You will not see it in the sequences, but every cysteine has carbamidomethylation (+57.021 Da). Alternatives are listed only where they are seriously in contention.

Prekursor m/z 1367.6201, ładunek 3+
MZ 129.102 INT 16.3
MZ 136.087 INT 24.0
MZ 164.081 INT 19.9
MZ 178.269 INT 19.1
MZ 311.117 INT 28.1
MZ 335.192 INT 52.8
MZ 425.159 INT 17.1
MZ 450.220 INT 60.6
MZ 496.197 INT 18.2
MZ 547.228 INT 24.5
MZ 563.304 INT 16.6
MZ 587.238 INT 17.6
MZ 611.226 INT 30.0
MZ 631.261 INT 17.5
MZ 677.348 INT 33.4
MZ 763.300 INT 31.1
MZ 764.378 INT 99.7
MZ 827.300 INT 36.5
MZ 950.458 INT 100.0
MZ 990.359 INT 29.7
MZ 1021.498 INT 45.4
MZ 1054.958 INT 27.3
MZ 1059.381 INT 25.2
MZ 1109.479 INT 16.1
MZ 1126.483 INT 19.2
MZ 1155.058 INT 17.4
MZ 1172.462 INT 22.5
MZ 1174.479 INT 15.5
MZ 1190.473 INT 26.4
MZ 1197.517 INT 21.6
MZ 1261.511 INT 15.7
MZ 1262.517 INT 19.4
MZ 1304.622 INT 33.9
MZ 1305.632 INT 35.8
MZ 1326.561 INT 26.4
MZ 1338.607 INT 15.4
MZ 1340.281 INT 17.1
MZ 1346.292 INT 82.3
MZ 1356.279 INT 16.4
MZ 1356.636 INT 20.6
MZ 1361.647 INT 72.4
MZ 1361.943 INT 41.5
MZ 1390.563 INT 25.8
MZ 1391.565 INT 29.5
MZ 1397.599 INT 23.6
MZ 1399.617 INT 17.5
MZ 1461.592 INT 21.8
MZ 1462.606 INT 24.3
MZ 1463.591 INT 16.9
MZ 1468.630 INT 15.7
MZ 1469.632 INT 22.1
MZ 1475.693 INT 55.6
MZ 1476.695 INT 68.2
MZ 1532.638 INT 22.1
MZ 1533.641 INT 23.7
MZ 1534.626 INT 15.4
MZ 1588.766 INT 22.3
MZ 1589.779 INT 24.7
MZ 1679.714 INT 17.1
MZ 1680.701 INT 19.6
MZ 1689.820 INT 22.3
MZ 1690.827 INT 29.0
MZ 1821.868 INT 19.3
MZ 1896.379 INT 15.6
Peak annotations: nothing assigned
Top candidate: unknown
Precursor neutral mass: 4099.838 Da

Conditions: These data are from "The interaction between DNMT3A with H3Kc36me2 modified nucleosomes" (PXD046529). Organism of origin: Homo sapiens. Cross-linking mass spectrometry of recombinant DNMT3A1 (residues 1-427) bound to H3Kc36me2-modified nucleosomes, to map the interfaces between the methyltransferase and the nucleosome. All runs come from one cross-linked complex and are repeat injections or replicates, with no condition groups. Sample conditions: material: recombinant DNMT3A1 (1-427) in complex with H3Kc36me2 nucleosomes; treatment: EDC/sulfo-NHS cross-linking; extract: gel bands above DNMT3A1 1-427, tryptic digest. The proteins underwent trypsin digestion. MS used: Orbitrap Fusion Lumos.